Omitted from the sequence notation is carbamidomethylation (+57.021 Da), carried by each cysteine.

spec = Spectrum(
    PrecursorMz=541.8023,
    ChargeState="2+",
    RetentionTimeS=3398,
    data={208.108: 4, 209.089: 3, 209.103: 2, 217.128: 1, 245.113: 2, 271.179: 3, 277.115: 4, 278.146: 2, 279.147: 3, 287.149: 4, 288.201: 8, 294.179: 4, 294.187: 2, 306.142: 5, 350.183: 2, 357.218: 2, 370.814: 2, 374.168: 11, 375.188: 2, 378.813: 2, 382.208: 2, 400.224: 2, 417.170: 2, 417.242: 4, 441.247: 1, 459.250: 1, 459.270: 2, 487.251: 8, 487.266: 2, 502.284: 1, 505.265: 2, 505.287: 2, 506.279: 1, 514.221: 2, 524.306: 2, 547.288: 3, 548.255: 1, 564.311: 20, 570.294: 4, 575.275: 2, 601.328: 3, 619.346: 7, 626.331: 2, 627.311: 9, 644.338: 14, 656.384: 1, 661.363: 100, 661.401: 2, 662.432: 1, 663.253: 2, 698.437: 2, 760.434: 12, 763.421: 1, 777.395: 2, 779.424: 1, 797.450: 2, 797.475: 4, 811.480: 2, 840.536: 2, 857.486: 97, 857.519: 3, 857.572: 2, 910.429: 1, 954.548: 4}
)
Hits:
- QPPVPFELR: 99%
Modifications: none
Precursor mass error: -1.8 ppm
Matched intensity: 76%
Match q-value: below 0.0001
Measured neutral mass: 1081.590 Da
Order taken from the database: L8-R9
Peak assignments:
208.108  b_2-H2O+
209.089  b_2-NH3+
271.179  y_2-NH3+
277.115  internal FE
288.201  y_2+
294.179  internal PPV
306.142  b_3-NH3+
374.168  internal PFE
400.224  y_3-NH3+
417.242  y_3+
441.247  internal PVPF
487.251  internal PFEL
547.288  y_4-NH3+
564.311  y_4+
644.338  y_5-NH3+
661.363  y_5+
760.434  y_6+
777.395  b_7-H2O+
857.486  y_7+
954.548  y_8+

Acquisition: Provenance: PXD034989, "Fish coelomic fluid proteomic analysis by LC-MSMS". Protein cleavage by trypsin. MS/MS acquired on timsTOF Pro.